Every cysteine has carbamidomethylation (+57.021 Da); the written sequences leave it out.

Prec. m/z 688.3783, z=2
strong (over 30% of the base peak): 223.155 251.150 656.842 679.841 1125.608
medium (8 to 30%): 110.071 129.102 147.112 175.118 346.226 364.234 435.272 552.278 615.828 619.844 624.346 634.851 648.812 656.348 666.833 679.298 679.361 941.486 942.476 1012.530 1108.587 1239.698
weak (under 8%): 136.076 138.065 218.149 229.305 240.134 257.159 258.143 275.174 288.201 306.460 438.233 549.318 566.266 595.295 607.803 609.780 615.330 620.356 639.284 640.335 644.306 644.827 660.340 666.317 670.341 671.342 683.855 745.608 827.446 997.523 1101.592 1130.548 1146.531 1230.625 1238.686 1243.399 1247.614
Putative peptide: HILANFKNYQK (0.99)
PTMs: none; Precursor error: +0.9 ppm; Share of listed intensity explained: 59%; Observed mass: 1374.742 Da
Fragment assignments: y(1) +K 147.112, y(2) +Q 275.174, y(3) +Y 438.233, y(4) +N 552.278, y(6) +FK 827.446, y(7) +N 941.486, y(8) +A 1012.530, y(9) +L 1125.608, y(10) +I 1238.686, y(10) 2+ 619.844, b(2) +HI 251.150, b(3) +L 364.234, b(4) +A 435.272, b(5) +N 549.318, b(9) 1101.592, b(10) 2+ +Q 615.330, y(1)-H2O 129.102, y(2)-H2O 257.159, y(2)-NH3 258.143, y(9)-NH3 1108.587, b(3)-H2O 346.226, a(2) 223.155, precursor-H2O 2+ 679.361, immonium H 110.071, immonium Y 136.076, y(10) 13C 1239.698

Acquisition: Fragmentation | HCD. Source: synthetic peptides.